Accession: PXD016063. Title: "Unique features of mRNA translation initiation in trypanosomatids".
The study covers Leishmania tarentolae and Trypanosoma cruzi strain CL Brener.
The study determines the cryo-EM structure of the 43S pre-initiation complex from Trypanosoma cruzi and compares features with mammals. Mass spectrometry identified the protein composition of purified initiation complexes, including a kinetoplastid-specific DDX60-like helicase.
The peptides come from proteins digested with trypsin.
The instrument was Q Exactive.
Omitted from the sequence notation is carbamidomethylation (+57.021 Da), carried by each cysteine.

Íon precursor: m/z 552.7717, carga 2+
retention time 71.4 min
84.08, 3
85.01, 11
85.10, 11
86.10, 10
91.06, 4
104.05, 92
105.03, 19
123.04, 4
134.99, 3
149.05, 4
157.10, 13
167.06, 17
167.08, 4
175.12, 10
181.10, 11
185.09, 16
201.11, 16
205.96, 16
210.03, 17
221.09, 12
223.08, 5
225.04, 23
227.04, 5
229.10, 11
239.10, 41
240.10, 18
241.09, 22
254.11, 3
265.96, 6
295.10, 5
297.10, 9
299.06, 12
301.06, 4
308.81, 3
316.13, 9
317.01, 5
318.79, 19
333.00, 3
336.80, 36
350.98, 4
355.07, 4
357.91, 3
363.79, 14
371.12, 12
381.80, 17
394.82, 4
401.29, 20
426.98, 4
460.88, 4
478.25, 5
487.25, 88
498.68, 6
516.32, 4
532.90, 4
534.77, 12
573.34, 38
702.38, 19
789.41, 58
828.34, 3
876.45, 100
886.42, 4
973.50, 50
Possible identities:
1. MPSSEGDILR (confidence 0.99)
Modifications: none | Chemical formula: C45H77N13O17S | Calculated mass: 1103.5281 Da | Precursor error: +0.7 ppm | Intensity explained: 56% | Cleavages seen: 8 of 9 | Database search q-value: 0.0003 | Protein match: Uncharacterized protein (Tc00.1047053509769.120, Q4DKU1) | Residues: 376-385 | Neutral mass: 1103.529 Da
Peak identities:
- y1+, 175.12
- y3+, 401.29
- y4+, 516.32
- y5+, 573.34
- y6+, 702.38
- y7+, 789.41
- y8+, 876.45
- y9+, 973.50
- y9++, 487.25
- b2+, 229.10
- b3+, 316.13
- y9-H2O++, 478.25
- a2+, 201.11
- internal PS-CO, 157.10
- internal PS-H2O, 167.08
- internal PS, 185.09
- immonium L/I, 86.10
- immonium M, 104.05